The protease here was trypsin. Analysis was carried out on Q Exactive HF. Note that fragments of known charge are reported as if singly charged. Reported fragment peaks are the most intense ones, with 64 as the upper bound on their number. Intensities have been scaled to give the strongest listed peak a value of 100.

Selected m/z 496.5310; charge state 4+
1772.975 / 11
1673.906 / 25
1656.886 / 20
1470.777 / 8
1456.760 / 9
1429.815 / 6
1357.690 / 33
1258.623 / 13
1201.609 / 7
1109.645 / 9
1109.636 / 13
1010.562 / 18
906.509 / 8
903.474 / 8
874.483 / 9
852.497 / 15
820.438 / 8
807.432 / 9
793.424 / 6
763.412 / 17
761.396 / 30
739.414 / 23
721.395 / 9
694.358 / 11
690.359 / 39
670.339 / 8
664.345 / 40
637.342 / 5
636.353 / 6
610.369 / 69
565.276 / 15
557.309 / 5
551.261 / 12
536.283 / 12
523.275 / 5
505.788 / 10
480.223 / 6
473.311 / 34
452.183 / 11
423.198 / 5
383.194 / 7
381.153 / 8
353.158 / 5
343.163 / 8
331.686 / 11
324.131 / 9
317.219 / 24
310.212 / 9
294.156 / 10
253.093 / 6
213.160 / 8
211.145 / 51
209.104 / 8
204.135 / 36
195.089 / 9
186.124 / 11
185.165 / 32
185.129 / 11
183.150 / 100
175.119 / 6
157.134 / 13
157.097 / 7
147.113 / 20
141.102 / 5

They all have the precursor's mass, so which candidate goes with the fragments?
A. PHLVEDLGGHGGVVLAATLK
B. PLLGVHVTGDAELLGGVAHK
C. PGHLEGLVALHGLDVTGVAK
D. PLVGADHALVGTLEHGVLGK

Candidate D, PLVGADHALVGTLEHGVLGK. For the b and y ions, the match counts are 1 for A, 3 for B, 4 for C and 18 for D.

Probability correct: 0.99
Assigned peaks: 147.113 = y1; 204.135 = y2; 317.219 = y3; 473.311 = y5; 610.369 = y6; 739.414 = y7; 852.497 = y8; 1010.562 = y10; 505.788 = y10²⁺; 1109.636 = y11; 1673.906 = y17; 1772.975 = y18; 211.145 = b2; 310.212 = b3; 690.359 = b7; 761.396 = b8; 874.483 = b9; 523.275 = b16³⁺; 186.124 = y2-H2O; 721.395 = y7-H2O; 1656.886 = y17-NH3; 557.309 = b12-H2O²⁺; 183.150 = a2; 157.097 = int. VG; 157.134 = int. AL-CO; 185.129 = int. AL; 185.165 = int. LV-CO; 195.089 = int. HG; 209.104 = int. HA; 213.160 = int. LV; 253.093 = int. DH; 294.156 = int. HGV; 324.131 = int. ADH; 343.163 = int. VGAD; 381.153 = int. GADH; 423.198 = int. EHGV